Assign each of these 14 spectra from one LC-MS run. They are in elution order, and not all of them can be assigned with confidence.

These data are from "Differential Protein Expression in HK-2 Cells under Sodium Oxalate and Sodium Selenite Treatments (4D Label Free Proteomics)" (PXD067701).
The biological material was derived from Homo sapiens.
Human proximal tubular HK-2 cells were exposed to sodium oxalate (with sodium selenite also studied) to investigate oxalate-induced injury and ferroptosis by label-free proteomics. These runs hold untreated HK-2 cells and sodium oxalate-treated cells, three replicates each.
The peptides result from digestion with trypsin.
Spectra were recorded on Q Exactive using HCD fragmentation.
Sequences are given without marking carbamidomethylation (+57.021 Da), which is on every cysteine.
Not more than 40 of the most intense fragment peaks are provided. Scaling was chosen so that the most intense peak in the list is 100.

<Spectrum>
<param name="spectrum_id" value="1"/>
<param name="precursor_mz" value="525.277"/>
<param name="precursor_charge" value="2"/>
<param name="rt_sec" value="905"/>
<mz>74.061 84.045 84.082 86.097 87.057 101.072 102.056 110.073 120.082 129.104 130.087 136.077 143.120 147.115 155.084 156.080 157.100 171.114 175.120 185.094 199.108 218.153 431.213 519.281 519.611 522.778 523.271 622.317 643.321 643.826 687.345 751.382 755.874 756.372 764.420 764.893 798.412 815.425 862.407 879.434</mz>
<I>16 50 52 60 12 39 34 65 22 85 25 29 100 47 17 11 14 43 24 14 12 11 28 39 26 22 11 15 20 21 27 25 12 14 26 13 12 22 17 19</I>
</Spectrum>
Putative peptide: none found

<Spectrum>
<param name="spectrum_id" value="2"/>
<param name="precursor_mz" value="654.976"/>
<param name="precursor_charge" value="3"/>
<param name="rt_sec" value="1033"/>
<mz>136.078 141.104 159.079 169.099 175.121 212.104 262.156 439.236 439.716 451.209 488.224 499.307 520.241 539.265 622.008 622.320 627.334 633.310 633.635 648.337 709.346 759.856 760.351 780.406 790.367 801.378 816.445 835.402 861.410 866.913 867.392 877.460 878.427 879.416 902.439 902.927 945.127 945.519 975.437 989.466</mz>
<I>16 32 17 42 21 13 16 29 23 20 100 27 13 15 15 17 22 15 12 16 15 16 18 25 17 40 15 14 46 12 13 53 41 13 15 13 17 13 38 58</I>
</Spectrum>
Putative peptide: no reliable match

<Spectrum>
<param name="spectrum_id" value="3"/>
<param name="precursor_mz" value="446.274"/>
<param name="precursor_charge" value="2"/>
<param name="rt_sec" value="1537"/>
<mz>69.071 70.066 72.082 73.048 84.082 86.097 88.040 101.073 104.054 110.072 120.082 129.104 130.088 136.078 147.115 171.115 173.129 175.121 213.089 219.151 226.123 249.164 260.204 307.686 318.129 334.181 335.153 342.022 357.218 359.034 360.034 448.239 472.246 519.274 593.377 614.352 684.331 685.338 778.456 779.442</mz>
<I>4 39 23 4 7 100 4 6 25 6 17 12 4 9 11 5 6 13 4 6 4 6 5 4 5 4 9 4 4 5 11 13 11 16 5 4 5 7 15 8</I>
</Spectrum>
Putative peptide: IGQGYLIK
P(correct): 0.45
Other candidates: none found
Fragment assignments: 86.10 = L/I immonium, 778.46 = y7, 147.12 = y1, 136.08 = Y immonium, 84.08 = K-NH3 immonium, 593.38 = y5, 171.12 = b2, 130.09 = y1-NH3

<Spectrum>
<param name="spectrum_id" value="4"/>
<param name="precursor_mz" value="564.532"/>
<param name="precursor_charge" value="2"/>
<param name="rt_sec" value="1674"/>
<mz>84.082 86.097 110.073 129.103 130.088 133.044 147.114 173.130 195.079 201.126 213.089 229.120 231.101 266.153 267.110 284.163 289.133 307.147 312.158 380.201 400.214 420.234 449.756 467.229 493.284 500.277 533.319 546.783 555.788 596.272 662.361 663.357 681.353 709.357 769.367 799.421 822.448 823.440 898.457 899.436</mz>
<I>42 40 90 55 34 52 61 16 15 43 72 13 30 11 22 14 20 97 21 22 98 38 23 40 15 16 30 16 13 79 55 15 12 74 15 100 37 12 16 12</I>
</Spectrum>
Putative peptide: not identified

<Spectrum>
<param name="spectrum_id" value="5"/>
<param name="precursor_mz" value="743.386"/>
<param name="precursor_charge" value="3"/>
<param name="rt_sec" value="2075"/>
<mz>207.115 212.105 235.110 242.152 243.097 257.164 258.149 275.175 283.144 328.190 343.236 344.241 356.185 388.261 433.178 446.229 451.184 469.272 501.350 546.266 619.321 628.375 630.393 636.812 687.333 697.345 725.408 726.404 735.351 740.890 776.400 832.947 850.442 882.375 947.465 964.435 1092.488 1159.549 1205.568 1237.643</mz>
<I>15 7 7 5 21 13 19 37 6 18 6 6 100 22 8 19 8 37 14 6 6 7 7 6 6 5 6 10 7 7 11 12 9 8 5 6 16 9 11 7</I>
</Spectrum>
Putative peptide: no reliable match

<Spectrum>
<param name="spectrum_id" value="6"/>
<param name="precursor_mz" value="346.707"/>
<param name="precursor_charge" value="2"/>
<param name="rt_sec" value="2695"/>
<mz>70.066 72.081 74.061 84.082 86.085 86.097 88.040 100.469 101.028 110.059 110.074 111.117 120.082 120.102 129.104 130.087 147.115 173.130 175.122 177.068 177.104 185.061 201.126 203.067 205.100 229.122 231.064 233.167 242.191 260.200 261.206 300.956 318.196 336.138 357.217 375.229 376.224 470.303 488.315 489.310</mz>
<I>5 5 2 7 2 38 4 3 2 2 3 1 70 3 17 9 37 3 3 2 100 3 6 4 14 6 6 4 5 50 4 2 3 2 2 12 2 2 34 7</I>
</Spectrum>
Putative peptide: not identified

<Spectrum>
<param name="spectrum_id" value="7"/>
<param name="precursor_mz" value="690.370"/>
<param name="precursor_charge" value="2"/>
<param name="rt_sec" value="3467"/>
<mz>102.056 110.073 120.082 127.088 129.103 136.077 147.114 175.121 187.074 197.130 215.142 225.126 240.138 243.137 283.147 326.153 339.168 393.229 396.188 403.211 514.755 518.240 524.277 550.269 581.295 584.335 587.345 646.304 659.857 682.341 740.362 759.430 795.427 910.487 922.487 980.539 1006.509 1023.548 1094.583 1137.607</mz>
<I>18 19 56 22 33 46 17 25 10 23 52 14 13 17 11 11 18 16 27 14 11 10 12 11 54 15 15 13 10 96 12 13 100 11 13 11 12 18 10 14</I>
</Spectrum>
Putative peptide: unidentified

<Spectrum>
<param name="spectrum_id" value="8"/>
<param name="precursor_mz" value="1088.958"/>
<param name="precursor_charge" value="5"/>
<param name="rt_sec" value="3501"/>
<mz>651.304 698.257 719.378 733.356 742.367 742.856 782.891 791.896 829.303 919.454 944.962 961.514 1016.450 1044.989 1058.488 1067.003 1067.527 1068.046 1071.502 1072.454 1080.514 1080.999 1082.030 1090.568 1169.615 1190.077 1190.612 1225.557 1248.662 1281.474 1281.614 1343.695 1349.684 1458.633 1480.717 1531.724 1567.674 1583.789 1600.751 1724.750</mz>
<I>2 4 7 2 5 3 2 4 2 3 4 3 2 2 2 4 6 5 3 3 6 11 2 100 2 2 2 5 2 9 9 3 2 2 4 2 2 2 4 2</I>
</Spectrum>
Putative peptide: no confident match

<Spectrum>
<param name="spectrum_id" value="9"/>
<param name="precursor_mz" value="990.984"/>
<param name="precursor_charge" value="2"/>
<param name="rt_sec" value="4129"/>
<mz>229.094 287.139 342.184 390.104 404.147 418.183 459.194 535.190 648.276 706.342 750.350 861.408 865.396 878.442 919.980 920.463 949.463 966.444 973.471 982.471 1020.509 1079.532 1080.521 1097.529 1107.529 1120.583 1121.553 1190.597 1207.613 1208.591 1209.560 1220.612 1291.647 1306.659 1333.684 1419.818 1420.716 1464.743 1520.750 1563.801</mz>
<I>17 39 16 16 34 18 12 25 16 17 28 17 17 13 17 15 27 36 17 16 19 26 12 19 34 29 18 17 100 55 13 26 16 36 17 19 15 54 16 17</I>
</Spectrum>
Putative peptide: not identified

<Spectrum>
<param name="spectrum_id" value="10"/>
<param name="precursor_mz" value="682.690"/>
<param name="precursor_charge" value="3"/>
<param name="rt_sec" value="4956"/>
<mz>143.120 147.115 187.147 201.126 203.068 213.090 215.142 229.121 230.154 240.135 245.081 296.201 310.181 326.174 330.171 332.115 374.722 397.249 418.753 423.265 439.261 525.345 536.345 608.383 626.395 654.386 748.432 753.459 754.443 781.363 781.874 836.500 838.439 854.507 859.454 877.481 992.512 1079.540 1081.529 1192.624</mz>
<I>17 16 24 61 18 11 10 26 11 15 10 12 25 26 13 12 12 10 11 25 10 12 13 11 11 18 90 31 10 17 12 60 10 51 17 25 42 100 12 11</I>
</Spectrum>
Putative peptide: no peptide assigned

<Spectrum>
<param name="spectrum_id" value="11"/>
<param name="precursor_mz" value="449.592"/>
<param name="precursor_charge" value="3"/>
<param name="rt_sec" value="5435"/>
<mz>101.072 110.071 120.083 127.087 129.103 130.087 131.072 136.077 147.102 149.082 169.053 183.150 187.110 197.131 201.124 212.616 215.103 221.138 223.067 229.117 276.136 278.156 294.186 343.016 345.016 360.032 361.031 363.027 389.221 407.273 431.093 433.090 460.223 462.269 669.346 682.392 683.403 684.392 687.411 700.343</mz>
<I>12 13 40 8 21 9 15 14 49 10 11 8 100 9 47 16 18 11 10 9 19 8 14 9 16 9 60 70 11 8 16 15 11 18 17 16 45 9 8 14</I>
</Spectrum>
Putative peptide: not identified

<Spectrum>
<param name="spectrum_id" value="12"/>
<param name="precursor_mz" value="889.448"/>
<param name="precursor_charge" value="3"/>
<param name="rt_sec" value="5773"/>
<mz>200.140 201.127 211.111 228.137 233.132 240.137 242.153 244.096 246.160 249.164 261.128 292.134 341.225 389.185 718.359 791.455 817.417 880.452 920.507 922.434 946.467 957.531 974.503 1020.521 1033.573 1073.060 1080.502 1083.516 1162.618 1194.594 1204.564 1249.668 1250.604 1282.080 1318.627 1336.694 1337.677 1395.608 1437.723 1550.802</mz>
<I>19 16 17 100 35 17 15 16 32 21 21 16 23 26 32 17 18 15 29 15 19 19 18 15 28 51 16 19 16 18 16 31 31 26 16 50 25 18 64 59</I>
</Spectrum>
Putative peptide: not identified

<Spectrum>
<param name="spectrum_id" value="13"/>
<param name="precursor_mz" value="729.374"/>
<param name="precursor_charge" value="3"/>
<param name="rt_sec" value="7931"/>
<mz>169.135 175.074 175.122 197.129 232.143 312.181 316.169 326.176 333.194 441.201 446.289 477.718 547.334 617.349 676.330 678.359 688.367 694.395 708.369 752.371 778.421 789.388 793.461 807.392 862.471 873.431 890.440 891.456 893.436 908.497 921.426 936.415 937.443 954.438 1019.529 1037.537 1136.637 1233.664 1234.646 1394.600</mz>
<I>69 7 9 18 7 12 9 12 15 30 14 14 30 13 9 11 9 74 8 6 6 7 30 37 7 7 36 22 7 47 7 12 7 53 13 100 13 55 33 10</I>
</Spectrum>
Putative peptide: unidentified

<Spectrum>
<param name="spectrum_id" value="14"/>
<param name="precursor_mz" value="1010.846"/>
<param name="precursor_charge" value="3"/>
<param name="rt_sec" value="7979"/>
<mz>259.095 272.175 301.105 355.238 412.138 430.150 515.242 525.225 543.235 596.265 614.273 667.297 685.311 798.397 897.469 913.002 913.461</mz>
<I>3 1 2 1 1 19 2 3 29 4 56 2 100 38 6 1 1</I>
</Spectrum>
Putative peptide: unknown